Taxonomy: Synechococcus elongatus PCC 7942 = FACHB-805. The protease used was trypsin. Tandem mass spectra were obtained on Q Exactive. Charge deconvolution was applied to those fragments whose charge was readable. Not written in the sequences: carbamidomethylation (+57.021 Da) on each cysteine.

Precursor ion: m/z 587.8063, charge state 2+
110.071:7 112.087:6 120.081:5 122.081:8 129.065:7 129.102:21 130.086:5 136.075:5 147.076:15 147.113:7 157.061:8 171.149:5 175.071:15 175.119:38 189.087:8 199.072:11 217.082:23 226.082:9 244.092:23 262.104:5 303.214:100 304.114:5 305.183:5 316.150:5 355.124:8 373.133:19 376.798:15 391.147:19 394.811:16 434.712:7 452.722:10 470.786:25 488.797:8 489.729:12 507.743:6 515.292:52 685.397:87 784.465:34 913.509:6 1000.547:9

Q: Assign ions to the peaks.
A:
m/z 175.119: y1+ +R
m/z 303.214: y2+ +K
m/z 515.292: y4+ +PD
m/z 685.397: y6+ +GI
m/z 784.465: y7+ +V
m/z 913.509: y8+ +E
m/z 1000.547: y9+ +S
m/z 175.071: b2+ +SS
m/z 262.104: b3+ +S
m/z 391.147: b4+ +E
m/z 157.061: b2-H2O+
m/z 244.092: b3-H2O+
m/z 373.133: b4-H2O+
m/z 147.076: a2+
m/z 189.087: SE-CO internal
m/z 199.072: SE-H2O internal
m/z 217.082: SE internal
m/z 304.114: SSE internal
m/z 316.150: SEV internal
m/z 112.087: imm. R-NH3

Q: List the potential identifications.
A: SSSEVGIPDKR (high, 99%)

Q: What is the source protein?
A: PDZ/DHR/GLGF (Synpcc7942_1101, Q31P88), residues 203 to 213.

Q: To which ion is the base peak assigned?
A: mz=303.214; ion=y2+; description=the last 2 residues (KR), charge 1+

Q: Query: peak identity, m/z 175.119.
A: You are looking at y1+ at m/z 175.119, which corresponds to the last residue (R), charge 1+.

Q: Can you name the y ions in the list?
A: y1, y2, y4, y6, y7, y8 and y9.